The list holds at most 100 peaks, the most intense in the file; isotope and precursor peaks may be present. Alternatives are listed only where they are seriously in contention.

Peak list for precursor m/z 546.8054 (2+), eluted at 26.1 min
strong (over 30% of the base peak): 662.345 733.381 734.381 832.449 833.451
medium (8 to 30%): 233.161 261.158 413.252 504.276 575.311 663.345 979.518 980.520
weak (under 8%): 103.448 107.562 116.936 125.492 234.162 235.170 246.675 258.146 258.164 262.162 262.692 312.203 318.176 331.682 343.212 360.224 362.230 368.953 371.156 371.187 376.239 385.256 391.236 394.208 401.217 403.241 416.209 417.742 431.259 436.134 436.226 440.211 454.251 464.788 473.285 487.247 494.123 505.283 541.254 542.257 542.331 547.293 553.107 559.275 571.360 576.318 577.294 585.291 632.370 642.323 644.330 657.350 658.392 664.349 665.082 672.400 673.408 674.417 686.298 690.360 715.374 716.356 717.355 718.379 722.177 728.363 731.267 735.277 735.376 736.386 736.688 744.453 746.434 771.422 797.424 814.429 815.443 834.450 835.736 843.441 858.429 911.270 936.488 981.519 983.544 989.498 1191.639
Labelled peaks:
a2	233.16
internal VAS	258.15
b2	261.16
b2 isotope	262.16
b3	360.22
b4-H2O	413.25
b4	431.26
y4-NH3	487.25
y4	504.28
y4 isotope	505.28
y5	575.31
y5 isotope	576.32
y6-H2O	644.33
y6	662.35
y6 isotope	663.35
y6 2nd isotope	664.35
y7-H2O	715.37
y7-NH3	716.36
b7	718.38
y7	733.38
y7 isotope	734.38
y8-H2O	814.43
y8	832.45
y8 isotope	833.45
y8 2nd isotope	834.45
y9	979.52
y9 isotope	980.52
y9 2nd isotope	981.52
Shortlist: {"IFVASAETVR": "99%"}
PTMs: none; Calculated mass: 1091.5975 Da; Mass error: -1.2 ppm; Share of listed intensity explained: 83%; Protein: Major capsid protein (14, Q9B0A7); Protein's organism: Mycobacterium phage; Observed mass: 1091.596 Da; Termini: one end was not made by the enzyme

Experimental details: Source species: Mycobacterium phage Bxb1. Sample conditions: material: purified phage particles; extract: SDS lysate, S-trap tryptic digest. The proteins were cleaved with trypsin. Instrument for these spectra: timsTOF Pro 2.